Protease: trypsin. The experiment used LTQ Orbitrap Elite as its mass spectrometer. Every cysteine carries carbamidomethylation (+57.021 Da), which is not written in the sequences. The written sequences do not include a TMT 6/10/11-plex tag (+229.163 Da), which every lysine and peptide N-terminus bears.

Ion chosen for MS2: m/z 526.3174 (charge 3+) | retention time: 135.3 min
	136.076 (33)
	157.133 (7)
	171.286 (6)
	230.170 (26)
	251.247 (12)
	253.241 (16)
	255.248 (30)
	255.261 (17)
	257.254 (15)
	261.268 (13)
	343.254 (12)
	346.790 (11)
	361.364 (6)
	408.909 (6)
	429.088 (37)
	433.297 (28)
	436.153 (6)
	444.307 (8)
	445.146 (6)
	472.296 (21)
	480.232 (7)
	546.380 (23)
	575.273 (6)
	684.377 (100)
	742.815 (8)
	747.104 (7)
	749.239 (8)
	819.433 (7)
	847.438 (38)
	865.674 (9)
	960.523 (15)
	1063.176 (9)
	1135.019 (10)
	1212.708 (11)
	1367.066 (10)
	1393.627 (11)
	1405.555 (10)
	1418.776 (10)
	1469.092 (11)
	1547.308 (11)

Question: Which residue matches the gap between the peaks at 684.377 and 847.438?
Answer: The spacing comes out at 163.061. That corresponds to tyrosine (Y), residue mass 163.063.

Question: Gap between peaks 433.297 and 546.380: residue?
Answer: The distance between the peaks is 113.083, which fits the residue mass of leucine or isoleucine (L/I), 113.084.

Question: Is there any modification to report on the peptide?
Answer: No modification to report.

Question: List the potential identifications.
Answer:
#1 LEPDYLALGK | 0.99

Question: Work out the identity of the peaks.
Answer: 136.076 (immonium Y), 230.170 (tag ion), 343.254 (b1), 433.297 (y2), 472.296 (b2), 546.380 (y3), 684.377 (b4), 847.438 (b5), 960.523 (b6)

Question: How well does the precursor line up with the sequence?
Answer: Computed m/z 526.3165, giving +1.6 ppm error.

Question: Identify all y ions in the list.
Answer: y2 and y3.

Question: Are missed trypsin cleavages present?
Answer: No.

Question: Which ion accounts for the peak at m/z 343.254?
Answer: The annotation at m/z 343.254 is b1, which stands for the first residue (L), charge 1+.